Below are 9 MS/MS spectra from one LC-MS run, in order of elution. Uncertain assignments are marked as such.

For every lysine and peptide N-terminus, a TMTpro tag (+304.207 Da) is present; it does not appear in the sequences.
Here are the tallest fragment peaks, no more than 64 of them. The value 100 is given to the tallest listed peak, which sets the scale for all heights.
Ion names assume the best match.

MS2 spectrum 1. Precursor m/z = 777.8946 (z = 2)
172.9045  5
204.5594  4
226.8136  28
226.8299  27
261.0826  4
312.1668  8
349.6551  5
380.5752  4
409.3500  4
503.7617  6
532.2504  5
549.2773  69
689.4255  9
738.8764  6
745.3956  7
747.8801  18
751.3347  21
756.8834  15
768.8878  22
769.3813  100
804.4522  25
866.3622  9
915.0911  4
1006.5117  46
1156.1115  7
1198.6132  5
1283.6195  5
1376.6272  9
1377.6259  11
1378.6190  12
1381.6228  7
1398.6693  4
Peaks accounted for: y5 = 549.28; y7 +SD = 751.33; y8 +D = 866.36; b3 +LRD = 689.43; b4 +D = 804.45; b6 +SD = 1006.51; b6²⁺ = 503.76; b9 +GYG = 1283.62; y3-NH3 = 312.17; y5-NH3 = 532.25; prec-H2O²⁺ = 768.89; prec-NH3²⁺ = 769.38
Possible identities:
1. LRDDSDGYGPR: fairly high, 90%
Formula: C59[13C]7H104N18[15N]2O23 | Mass error: -0.8 ppm | Bond coverage: 4 of 10 | Observed mass: 1553.775 Da

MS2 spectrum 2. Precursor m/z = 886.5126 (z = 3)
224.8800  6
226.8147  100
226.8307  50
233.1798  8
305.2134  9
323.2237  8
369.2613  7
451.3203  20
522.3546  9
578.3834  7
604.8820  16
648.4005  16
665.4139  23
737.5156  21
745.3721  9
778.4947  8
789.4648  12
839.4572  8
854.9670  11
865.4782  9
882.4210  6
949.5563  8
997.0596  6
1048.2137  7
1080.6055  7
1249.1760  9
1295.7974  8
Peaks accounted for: y1 +K = 451.32; y3 +VD = 665.41; y4 +I = 778.49; y6 +GN = 949.56; y7 +M = 1080.61; b1 +K = 737.52; b1²⁺ = 369.26; b5²⁺ = 604.88; b6 +S = 1295.80; b6²⁺ = 648.40; b9²⁺ +PGQ = 789.46; b13²⁺ = 997.06; y13-H2O²⁺ = 839.46; intact tag = 305.21
Possible identities:
1. KPQFVSPGQMGNIVDK: high, 99%
Formula: C101[13C]21H200N24[15N]6O32S | Mass error: -1.2 ppm | Bond coverage: 8 of 15 | Observed mass: 2656.516 Da

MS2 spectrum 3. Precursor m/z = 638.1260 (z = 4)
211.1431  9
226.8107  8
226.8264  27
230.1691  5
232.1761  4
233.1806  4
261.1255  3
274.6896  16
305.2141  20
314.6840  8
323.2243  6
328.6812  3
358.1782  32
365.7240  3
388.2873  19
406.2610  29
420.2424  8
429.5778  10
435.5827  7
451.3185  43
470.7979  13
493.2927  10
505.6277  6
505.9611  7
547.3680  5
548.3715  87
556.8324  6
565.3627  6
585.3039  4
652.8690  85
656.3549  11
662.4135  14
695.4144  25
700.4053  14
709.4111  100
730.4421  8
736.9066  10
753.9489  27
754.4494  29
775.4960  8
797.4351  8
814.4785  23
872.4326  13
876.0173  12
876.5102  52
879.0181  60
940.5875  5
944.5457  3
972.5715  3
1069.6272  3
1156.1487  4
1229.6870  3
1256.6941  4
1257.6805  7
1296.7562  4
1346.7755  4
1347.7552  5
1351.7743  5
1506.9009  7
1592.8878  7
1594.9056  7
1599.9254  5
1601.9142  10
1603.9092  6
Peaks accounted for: y1 +K = 451.32; y2 +P = 548.37; y2²⁺ = 274.69; y3 +N = 662.41; y4 +I = 775.50; b2 +ST = 493.29; b3 +Y = 656.35; b5 +TD = 872.43; b6²⁺ +K = 652.87; b7²⁺ +L = 709.41; b9²⁺ +PL = 814.48; b11²⁺ +M[Oxidation]I = 944.55; b7-H2O²⁺ = 700.41; internal-LP = 211.14; internal-LM[Oxidation] = 261.13; internal-PLM[Oxidation] = 358.18; internal-PLM[Oxidation]IN = 585.30; intact tag = 305.21
Possible identities:
1. STYTDKLPLM[Oxidation]INPK: high, 98%
Formula: C97[13C]21H196N20[15N]6O32S | Mass error: -0.3 ppm | Bond coverage: 10 of 13 | Observed mass: 2548.475 Da
Probable co-eluting peptide: TPLNLEVSFKR, 3+, precursor 638.06. Ions: b4 = 730.44; y5 = 940.59; b6 = 972.57; y6 = 1069.63; y8 = 1296.76; y10 = 1506.90

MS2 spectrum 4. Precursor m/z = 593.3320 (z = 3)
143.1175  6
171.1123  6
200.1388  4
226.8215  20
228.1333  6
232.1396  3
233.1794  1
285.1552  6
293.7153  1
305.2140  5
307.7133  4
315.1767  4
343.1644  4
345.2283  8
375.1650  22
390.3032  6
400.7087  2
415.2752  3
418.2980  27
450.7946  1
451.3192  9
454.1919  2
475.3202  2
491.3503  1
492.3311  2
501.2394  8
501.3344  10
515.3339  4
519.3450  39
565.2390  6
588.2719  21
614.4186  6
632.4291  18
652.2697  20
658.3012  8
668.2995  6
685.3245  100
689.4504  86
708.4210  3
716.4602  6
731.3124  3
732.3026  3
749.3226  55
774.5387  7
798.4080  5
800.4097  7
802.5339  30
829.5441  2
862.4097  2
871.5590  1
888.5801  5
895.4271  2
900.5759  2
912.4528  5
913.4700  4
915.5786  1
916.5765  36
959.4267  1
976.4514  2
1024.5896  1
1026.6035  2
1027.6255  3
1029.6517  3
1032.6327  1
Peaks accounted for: y2 +GR = 232.14; y5 +GEM[Oxidation] = 565.24; y6 +S = 652.27; y7 +P = 749.32; y7²⁺ = 375.17; y8 +L = 862.41; y9 +N = 976.45; b1 +I = 418.30; b2 +T = 519.35; b3 +I = 632.43; b4 +G = 689.45; b5 +L = 802.53; b6 +N = 916.58; b7 +L = 1029.65; y3-CH4SO = 315.18; y5-CH4SO = 501.24; y6-CH4SO = 588.27; y7-CH4SO = 685.32; y7-H2O = 731.31; y7-NH3 = 732.30; y7-CH4SO²⁺ = 343.16; y8-CH4SO = 798.41; y9-CH4SO = 912.45; y9-NH3 = 959.43; b2-H2O = 501.33; b3-H2O = 614.42; a1 = 390.30; a2 = 491.35; a5 = 774.54; a6 = 888.58; internal-IG-CO = 143.12; internal-IG = 171.11; internal-LN-CO = 200.14; internal-LN = 228.13; internal-GLN = 285.16; intact tag = 305.21
Possible identities:
1. ITIGLNLPSGEM[Oxidation]GR: high, 99%
Formula: C70[13C]7H133N19[15N]2O24S | Mass error: +0.7 ppm | Bond coverage: 10 of 13 | Observed mass: 1776.974 Da
Probable co-eluting peptide: QVAILAVAGAEK, 3+, precursor 593.37. Ions: y1 = 451.32; y4 = 708.42; b4 = 716.46; b5 = 829.54; b6 = 900.58

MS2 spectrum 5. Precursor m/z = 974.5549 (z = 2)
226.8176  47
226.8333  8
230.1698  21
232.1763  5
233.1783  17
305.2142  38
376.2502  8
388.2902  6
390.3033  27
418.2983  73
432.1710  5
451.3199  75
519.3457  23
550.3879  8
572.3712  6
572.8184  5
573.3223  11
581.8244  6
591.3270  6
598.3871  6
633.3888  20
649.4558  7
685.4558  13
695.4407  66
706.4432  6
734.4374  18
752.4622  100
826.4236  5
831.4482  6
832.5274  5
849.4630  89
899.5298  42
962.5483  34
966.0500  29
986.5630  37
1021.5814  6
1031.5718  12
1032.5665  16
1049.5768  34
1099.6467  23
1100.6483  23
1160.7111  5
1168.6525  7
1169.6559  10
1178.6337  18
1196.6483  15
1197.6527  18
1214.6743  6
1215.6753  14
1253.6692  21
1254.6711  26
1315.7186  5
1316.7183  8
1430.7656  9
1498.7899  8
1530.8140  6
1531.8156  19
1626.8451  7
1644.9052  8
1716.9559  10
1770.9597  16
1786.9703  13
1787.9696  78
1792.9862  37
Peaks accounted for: y1 +K = 451.32; y2 +F = 598.39; y3 +P = 695.44; y4 +G = 752.46; y5 +F = 899.53; y6 +S = 986.56; y7 +L = 1099.65; y8 +D = 1214.67; y9 +T = 1315.72; y11 +TN = 1530.81; b1 +L = 418.30; b2 +T = 519.35; b3 +N = 633.39; b4 +T = 734.44; b5 +D = 849.46; b6 +L = 962.55; b7 +S = 1049.58; b8 +F = 1196.65; b9 +G = 1253.67; y8-NH3 = 1197.65; b5-H2O = 831.45; b7-H2O = 1031.57; b8-H2O = 1178.63; a1 = 390.30; a4 = 706.44; a7 = 1021.58; a8 = 1168.65; prec-NH3²⁺ = 966.05; internal-TNTD = 432.17; intact tag = 305.21; y7 13C = 1100.65; a8 13C = 1169.66; b9 13C = 1254.67
Possible identities:
1. LTNTDLSFGPFK: high, 99%
Formula: C78[13C]14H144N16[15N]4O25 | Mass error: -0.5 ppm | Bond coverage: 11 of 11 | Observed mass: 1947.095 Da

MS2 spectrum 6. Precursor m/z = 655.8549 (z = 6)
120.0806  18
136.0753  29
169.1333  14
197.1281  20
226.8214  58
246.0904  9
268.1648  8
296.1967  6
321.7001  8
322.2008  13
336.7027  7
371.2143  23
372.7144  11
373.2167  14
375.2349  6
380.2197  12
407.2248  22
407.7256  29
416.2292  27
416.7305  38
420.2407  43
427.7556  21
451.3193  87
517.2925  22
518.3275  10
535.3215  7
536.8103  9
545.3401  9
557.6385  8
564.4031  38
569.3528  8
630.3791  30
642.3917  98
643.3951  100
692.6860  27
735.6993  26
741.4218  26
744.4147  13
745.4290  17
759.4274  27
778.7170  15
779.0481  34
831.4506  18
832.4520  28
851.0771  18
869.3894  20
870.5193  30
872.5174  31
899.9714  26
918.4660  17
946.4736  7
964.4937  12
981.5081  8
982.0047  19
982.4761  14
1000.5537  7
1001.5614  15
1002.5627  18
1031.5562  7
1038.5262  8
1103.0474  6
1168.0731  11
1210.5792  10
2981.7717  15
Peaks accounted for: y1 +K = 451.32; y2 +L = 564.40; b2 +VM = 535.32; b7²⁺ = 536.81; b14²⁺ = 899.97; b15²⁺ +Y = 981.51; b16²⁺ +N = 1038.53; b16³⁺ = 692.69; b17²⁺ +E = 1103.05; b17³⁺ = 735.70; b18³⁺ +E = 778.72; b23³⁺ = 964.49; internal-PVV = 296.20; F immonium = 120.08; Y immonium = 136.08; b18³⁺ 13C = 779.05; b15²⁺ 13C = 982.00
Possible identities:
1. VMVTSHLGRPTEGEYNEEFSLLPVVNYLK: fairly high, 90%
Formula: C166[13C]14H283N39[15N]4O52S | Mass error: -0.9 ppm | Bond coverage: 10 of 28 | Observed mass: 3929.086 Da

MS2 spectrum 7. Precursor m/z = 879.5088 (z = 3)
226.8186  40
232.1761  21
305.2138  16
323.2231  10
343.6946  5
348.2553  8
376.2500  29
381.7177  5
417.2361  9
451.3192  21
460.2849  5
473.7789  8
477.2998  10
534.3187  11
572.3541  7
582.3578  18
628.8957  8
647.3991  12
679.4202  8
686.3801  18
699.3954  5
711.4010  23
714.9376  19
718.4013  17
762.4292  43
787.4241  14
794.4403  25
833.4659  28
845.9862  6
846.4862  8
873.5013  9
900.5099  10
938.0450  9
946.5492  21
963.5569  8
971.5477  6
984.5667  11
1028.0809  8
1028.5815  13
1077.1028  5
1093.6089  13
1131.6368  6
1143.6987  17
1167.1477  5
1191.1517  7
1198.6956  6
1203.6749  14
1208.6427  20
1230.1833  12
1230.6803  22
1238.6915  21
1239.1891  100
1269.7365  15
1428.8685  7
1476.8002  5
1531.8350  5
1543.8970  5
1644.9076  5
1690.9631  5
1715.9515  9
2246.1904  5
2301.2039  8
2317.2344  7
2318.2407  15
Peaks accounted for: y1 +K = 451.32; y2 +M = 582.36; y3 +E = 711.40; y4 +K = 1143.70; y4²⁺ = 572.35; y5²⁺ +I = 628.90; y6²⁺ +T = 679.42; y7 +A = 1428.87; y7²⁺ = 714.94; y8 +D = 1543.90; y9 +F = 1690.96; y9²⁺ = 845.99; y11²⁺ +AL = 938.05; b1 +A = 376.25; b2 +T = 477.30; b3 +G = 534.32; b4 +L = 647.40; b5 +D = 762.43; b6 +A = 833.47; b7 +L = 946.55; b8 +F = 1093.61; b9 +D = 1208.64; b13²⁺ = 963.56; b14²⁺ +E = 1028.08; a1 = 348.26; prec-H2O³⁺ = 873.50; intact tag = 305.21; y9²⁺ 13C = 846.49; b14²⁺ 13C = 1028.58
Possible identities:
1. ATGLDALFDATIKEMK: medium, 65%
2. ATGLDALFDATLKEMK: very low, 35%
I/L variants: identical fragment masses.
Observed mass: 2635.505 Da

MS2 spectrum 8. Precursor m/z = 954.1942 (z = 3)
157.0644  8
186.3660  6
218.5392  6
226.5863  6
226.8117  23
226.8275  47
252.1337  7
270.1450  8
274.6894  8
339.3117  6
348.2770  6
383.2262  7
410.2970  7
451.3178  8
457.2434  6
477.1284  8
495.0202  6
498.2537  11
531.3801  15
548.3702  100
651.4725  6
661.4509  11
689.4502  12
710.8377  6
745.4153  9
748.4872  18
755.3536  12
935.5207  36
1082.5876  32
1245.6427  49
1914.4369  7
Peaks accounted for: y1 +K = 451.32; y2 +P = 548.37; y2²⁺ = 274.69; y3 +I = 661.45; y4 +S = 748.49; b2 +LI = 531.38; b4 +SA = 689.45; b6 +MD = 935.52; b7 +F = 1082.59; b8 +Y = 1245.64; internal-PTA-H2O = 252.13; internal-PTA = 270.15; internal-PTAL = 383.23; internal-PTALD = 498.25
Possible identities:
1. LISAMDFYPTALDAADISIPK: fairly high, 90%
Formula: C119[13C]14H212N24[15N]4O38S | Mass error: +0.6 ppm | Bond coverage: 9 of 20 | Observed mass: 2859.561 Da

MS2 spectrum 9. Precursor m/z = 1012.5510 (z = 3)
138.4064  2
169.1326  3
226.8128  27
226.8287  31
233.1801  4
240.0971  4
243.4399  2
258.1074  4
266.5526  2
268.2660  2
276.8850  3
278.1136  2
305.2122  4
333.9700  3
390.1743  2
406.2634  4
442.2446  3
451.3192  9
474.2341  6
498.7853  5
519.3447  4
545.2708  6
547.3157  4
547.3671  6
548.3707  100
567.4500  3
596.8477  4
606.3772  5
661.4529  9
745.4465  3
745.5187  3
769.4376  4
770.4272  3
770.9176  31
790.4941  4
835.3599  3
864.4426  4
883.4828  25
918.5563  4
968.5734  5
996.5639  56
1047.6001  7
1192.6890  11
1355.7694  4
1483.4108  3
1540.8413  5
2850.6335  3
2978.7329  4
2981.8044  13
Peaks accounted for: y1 +K = 451.32; y2 +P = 548.37; y3 +I = 661.45; y4 +E = 790.49; y5 +Q = 918.56; y6 +E = 1047.60; b1 +T = 406.26; b2 +I = 519.34; b3 +S = 606.38; b4 +Y = 769.44; b5 +N = 883.48; b6 +L = 996.56; b8 +PV = 1192.69; b11 +YNA = 1540.84; a6 = 968.57; internal-EQ-H2O = 240.10; internal-EQ = 258.11; internal-YN = 278.11; internal-NAFG = 390.17; internal-PVYN = 474.23; internal-PVYNA = 545.27; intact tag = 305.21
Possible identities:
1. TISYNLPVYNAFGMIEQEIPK: high, 99%
Formula: C128[13C]14H221N27[15N]4O39S | Mass error: -0.8 ppm | Bond coverage: 14 of 20 | Observed mass: 3034.631 Da

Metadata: Peptides were produced with trypsin as the protease. These spectra were measured on Orbitrap Fusion Lumos.